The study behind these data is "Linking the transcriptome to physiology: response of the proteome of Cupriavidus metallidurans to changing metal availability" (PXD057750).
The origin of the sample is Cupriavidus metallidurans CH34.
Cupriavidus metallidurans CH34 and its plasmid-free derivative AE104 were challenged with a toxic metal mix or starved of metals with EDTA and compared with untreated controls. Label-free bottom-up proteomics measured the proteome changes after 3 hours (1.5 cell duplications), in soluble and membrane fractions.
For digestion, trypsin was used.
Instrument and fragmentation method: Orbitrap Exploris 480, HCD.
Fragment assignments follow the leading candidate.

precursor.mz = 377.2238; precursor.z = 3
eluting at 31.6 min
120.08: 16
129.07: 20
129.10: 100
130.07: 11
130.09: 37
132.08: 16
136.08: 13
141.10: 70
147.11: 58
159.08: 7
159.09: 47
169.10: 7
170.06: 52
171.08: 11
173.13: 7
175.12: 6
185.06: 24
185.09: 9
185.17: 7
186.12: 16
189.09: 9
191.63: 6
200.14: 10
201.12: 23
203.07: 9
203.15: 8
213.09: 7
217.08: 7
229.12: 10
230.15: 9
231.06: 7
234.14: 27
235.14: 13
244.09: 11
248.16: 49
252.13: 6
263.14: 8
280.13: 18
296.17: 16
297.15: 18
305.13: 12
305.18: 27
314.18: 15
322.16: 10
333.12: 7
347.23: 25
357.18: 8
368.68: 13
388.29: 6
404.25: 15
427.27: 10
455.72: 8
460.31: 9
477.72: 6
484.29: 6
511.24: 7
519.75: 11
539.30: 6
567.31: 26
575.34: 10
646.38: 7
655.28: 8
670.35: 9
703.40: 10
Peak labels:
m/z 147.11: y1 +K
m/z 248.16: y2 +T
m/z 347.23: y3 +V
m/z 460.31: y4 +L
m/z 575.34: y5 +D
m/z 646.38: y6 +A
m/z 703.40: y7 +G
m/z 314.18: b2 +K(+57.02)Q
m/z 427.27: b3 +I
m/z 484.29: b4 +G
m/z 670.35: b6 +AD
m/z 129.10: y1-18
m/z 130.09: y1-17
m/z 230.15: y2-18
m/z 296.17: b2-18
m/z 297.15: b2-17
m/z 244.09: int. GAD
m/z 357.18: int. IGAD
Sequence: K(+57.02)QIGADLVTK
Probability: 55%
Alternatives: (+57.02)-KQIGADLVTK (prob. 35%)
Protein: TRAP dicarboxylate transporter, DctP subunit (Rmet_1150, Q1LP90)
Position in protein: 325-334
Species: Cupriavidus metallidurans